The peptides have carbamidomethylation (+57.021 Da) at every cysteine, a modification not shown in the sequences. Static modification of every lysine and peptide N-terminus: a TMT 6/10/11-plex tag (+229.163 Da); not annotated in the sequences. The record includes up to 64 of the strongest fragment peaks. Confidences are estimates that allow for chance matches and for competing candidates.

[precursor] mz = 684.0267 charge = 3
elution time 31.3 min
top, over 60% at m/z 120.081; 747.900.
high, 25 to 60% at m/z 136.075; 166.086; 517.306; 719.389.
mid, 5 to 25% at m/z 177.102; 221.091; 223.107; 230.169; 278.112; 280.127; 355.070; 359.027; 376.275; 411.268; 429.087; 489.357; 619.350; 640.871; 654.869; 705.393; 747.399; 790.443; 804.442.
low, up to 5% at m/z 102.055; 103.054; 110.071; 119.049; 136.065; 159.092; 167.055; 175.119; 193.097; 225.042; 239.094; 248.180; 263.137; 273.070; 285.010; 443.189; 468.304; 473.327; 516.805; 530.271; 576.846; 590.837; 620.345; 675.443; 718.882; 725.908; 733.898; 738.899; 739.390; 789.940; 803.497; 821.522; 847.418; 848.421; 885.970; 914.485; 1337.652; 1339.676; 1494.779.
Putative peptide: SFKPDFGAEGIYGGF (99%)
PTMs: only the fixed ones
Chemical formula: C92[13C]8H142N18[15N]2O26
Intensity explained: 73%
Bonds covered: 11 of 14
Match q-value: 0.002
Measured neutral mass: 2049.058 Da
Termini: one end was not made by the enzyme
Peak identities: b10++ (747.900) | imm. F (120.081) | y1 (166.086) | b5++ (517.306) | imm. Y (136.075) | b9++ (719.389) | b7++ (619.350) | b8++ (654.869) | y2 (223.107) | whole tag (230.169) | b11++ (804.442) | int. YG (221.091) | b3++ (411.268) | int. YGG (278.112) | y3 (280.127) | imm. E (102.055) | b3 (821.522) | int. YG-CO (193.097) | b6++ (590.837) | b13++ (914.485) | y4 (443.189) | b10-NH3++ (739.390) | b10-H2O++ (738.899) | b12++ (885.970) | b10 (1494.779)

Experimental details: Sample origin: Gallus gallus. Sample conditions: strain: specific-pathogen-free chicken; material: bursa of Fabricius; fraction: 5. The proteins had been digested by trypsin. For these measurements the instrument was Q Exactive Plus and fragmentation was done by HCD.